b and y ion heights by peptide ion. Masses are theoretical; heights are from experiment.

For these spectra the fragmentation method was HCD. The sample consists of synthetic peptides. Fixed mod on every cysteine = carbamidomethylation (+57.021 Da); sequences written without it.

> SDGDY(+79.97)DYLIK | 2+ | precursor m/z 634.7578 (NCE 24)
147.1128 [48] = y1 | 203.0663 [72] = b2 | 260.0877 [14] = b3 | 260.1969 [23] = y2 | 373.2809 [6] = y3 | 375.1147 [31] = b4
447.7041 [14] = y6++ | 533.7283 [34] = y8++ | 591.2418 [27] = y9++ | 894.4009 [93] = y6 | 1066.4492 [100] = y8

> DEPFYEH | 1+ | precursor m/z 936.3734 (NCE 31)
156.0768 [100] = y1 | 245.0768 [17] = b2 | 285.1194 [44] = y2 | 342.1296 [26] = b3 | 448.1827 [48] = y3 | 489.1980 [19] = b4
595.2511 [8] = y4 | 652.2613 [14] = b5 | 692.3038 [73] = y5 | 781.3039 [6] = b6 | 821.3464 [6] = y6

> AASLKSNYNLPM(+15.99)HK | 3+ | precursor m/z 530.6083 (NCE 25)
147.1128 [5] = y1 | 264.6336 [12] = y4++ | 279.6659 [1] = b6++ | 284.1717 [5] = y2 | 321.1756 [5] = y5++ | 336.6874 [1] = b7++
378.1971 [4] = y6++ | 418.2191 [8] = b8++ | 431.2071 [4] = y3 | 459.7287 [11] = y7++ | 471.2926 [10] = b5 | 475.2405 [14] = b9++
516.7502 [4] = y8++ | 528.2599 [100] = y4 | 531.7825 [9] = b10++ | 558.3246 [8] = b6 | 560.2662 [4] = y9++ | 641.3439 [21] = y5
672.3675 [41] = b7 | 722.3561 [7] = b13++ | 755.3868 [29] = y6 | 835.4308 [18] = b8 | 918.4502 [6] = y7 | 949.4738 [29] = b9
1062.5579 [6] = b10 | 1119.5251 [3] = y9